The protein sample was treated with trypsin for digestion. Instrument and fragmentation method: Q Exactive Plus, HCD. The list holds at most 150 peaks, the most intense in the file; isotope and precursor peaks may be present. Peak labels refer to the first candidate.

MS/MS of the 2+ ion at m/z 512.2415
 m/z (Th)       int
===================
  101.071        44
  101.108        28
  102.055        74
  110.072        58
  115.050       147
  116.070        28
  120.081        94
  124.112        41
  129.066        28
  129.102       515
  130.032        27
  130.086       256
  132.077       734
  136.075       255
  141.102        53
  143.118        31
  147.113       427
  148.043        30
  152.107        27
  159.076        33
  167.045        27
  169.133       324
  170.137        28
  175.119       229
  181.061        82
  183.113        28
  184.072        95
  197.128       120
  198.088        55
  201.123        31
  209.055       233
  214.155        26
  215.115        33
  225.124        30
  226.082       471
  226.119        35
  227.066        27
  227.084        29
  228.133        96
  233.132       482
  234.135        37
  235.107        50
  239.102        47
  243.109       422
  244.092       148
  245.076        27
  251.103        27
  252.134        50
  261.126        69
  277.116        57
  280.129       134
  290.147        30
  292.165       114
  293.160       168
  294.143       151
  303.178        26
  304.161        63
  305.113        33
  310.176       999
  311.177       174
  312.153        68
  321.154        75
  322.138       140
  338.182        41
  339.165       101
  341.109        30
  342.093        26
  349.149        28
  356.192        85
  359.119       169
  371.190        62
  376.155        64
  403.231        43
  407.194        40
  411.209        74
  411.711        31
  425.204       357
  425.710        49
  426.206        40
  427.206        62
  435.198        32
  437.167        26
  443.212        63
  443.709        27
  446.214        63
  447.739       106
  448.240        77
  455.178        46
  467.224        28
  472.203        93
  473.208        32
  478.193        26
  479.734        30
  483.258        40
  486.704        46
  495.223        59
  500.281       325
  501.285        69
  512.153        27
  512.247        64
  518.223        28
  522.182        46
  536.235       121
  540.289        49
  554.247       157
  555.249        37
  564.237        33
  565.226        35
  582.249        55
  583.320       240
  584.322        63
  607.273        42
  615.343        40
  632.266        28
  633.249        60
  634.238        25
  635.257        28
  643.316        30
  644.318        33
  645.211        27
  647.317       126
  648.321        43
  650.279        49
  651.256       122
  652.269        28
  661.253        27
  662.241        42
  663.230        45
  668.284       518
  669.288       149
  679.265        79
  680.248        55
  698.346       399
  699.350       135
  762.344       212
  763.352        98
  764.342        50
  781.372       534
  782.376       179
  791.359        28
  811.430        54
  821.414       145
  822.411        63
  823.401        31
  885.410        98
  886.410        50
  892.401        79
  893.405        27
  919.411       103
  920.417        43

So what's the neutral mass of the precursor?
By the relation M = (m/z − 1.00728) × 2, M is 1022.468 Da.

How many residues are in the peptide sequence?
8 residues in total.

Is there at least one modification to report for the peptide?
No, none to report.

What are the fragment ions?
[(147.113, "y1 +K"), (310.176, "y2 +Y"), (425.204, "y3 +D"), (554.247, "y4 +E"), (668.284, "y5 +N"), (781.372, "y6 +L"), (243.109, "b2 +NQ"), (356.192, "b3 +L"), (129.102, "y1-H2O"), (130.086, "y1-NH3"), (292.165, "y2-H2O"), (407.194, "y3-H2O"), (536.235, "y4-H2O"), (650.279, "y5-H2O"), (651.256, "y5-NH3"), (764.342, "y6-NH3"), (892.401, "y7-NH3"), (446.214, "y7-H2O²⁺"), (226.082, "b2-NH3"), (338.182, "b3-H2O"), (339.165, "b3-NH3"), (582.249, "b5-NH3"), (215.115, "a2"), (341.109, "internal NED-H2O"), (359.119, "internal NED"), (472.203, "internal LNED"), (522.182, "internal NEDY"), (101.071, "imm(Q)"), (101.108, "imm(K)"), (102.055, "imm(E)"), (136.075, "imm(Y)"), (227.084, "b2-NH3 isotope"), (311.177, "y2 isotope"), (426.206, "y3 isotope"), (473.208, "internal LNED isotope"), (555.249, "y4 isotope"), (669.288, "y5 isotope"), (782.376, "y6 isotope"), (893.405, "y7-NH3 isotope")]

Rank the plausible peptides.
NQLNEDYK, secure, 99%

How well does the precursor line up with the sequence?
The expected m/z is 512.2407, making the error +1.5 ppm.

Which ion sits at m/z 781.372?
At m/z 781.372 the ion is y6, which denotes the last 6 residues (LNEDYK), charge 1+.

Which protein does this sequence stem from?
Ubiquitin carboxyl-terminal hydrolase 48 (USP48, Q86UV5), residues 569 to 576.

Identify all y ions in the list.
y1, y2, y3, y4, y5 and y6.